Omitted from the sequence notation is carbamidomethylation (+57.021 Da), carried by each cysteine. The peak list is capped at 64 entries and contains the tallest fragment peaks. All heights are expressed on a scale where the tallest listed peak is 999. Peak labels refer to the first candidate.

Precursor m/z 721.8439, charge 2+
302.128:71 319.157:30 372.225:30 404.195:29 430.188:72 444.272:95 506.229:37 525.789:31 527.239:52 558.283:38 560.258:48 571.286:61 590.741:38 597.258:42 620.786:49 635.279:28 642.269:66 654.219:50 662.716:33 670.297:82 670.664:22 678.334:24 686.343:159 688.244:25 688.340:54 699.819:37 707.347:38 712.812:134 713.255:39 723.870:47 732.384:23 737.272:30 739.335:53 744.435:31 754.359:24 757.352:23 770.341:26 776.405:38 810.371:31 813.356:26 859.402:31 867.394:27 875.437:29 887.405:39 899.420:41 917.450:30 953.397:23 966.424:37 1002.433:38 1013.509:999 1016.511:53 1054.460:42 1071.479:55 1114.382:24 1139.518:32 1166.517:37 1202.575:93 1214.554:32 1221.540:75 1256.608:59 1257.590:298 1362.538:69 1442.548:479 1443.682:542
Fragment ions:
1013.509,y9
686.343,y6
430.188,b4
571.286,y10^2
1256.608,y11
1071.479,b10
739.335,b7-18
527.239,b5
1054.460,b10-17
899.420,y8-17
558.283,y5
372.225,y3
867.394,b8-18
678.334,y12^2
757.352,b7
Best candidate: SVDQPMVQDAPQK
Certainty: very high
Competing matches: n/a
Elemental formula: C60H99N17O22S; Calculated monoisotopic mass: 1441.6871 Da; Precursor error: -9.6 ppm; Matched intensity: 34%; Backbone bonds with an ion: 8 of 12; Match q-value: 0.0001; Source protein: Uncharacterized protein (PDIGIT_LOCUS3973, A0A9W4U9P9); Protein's organism: Periconia digitata; Neutral mass: 1441.673 Da; Order taken from the database: M6-V7, D9-A10, P11-K13

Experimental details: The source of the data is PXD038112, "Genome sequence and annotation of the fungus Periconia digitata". Organism(s): Periconia digitata. Sample conditions: strain: Y3 (CNCM I-4278); material: mycelium. Digestion of the proteins employed trypsin. The spectra were recorded on timsTOF Pro.